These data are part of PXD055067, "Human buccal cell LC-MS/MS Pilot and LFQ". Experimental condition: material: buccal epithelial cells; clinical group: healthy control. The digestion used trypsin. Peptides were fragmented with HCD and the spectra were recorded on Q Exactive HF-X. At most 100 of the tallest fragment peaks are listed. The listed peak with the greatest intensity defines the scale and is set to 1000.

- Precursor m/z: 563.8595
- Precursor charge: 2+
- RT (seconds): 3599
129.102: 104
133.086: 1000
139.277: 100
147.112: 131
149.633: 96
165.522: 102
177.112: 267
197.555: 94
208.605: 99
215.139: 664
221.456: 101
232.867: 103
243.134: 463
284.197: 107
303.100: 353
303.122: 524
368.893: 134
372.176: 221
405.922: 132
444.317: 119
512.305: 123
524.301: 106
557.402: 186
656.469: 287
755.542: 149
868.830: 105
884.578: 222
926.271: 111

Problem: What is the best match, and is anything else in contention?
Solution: LEEVVLALLK (prob. 0.99)

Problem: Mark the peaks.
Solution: 129.102 (y1-H2O) | 147.112 (y1) | 215.139 (a2) | 243.134 (b2) | 284.197 (VLA internal) | 372.176 (b3) | 444.317 (y4) | 557.402 (y5) | 656.469 (y6) | 755.542 (y7) | 884.578 (y8)

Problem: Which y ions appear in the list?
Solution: y1, y4, y5, y6, y7 and y8.

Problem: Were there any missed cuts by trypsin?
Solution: Zero missed sites.